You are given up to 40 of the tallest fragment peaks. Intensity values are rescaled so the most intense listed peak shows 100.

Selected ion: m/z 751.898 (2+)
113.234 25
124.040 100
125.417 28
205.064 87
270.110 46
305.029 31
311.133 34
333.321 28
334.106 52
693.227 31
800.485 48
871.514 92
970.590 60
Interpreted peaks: b2 at 205.06, b3-CH4SO at 270.11, b3 at 334.11, y7 at 800.49, y9 at 970.59
Rank 1: GM[+15.9949]EQAVAVAIE[+14.0157]NLK, 35%
Measured neutral mass: 1501.781 Da

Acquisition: The biological source of the sample is Bacillus subtilis subsp. subtilis str. 168. Conditions of this sample: strain: 168. Digestion of the proteins employed trypsin. What were the spectra measured on? Q Exactive.